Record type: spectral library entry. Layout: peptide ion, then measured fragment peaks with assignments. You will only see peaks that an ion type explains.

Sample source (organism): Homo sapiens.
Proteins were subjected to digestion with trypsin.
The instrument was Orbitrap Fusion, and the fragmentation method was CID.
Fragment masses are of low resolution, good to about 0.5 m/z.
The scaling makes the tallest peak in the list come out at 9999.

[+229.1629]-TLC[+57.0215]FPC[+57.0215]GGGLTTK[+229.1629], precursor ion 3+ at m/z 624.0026
376.20   4318 = y1
477.24   2132 = y2
578.32   4058 = y3
579.36   1139 = y3 13C
590.33   3915 = b9 2+
618.06   9999 = precursor-H2O 3+
646.89   6490 = b10 2+
697.35   4633 = b11 2+
738.92   5373 = b12-H2O 2+
747.89   2604 = b12 2+
751.30   1248 = b4
805.40   612 = y6
1179.42   1220 = b9
Match confidence: confident, 99%

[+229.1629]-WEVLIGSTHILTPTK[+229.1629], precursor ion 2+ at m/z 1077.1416
545.21   3403 = b2
574.33   9999 = y3
575.33   3955 = y3 13C
644.26   2232 = b3
675.39   4643 = y4
757.48   6371 = b4
758.43   3139 = b4 13C
788.45   3459 = y5
870.47   4209 = b5
1038.55   3178 = y7
1068.56   3193 = precursor-H2O 2+
1097.51   2163 = b8-H2O
1252.64   2793 = b9
1253.68   2766 = b9 13C
1283.72   4118 = y10
1365.71   2895 = b10
1478.72   2383 = b11
1579.74   2104 = b12
Match confidence: confident, 99%

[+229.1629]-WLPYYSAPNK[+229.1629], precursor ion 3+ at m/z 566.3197
294.21   3278 = y3 2+
329.73   280 = y4 2+
376.24   325 = y1
476.78   517 = b5 2+
490.31   446 = y2
511.31   1959 = b2-H2O or b6-H2O 2+
520.30   792 = b6 2+
546.83   9999 = b7-H2O 2+
555.85   3010 = b7 2+
560.35   925 = precursor-H2O 3+
587.30   7392 = y3
588.27   1368 = y3 13C
789.34   405 = b4
1021.50   230 = b6-H2O
1039.49   166 = b6
1110.51   1732 = b7
1111.48   698 = b7 13C
Match confidence: confident, 99%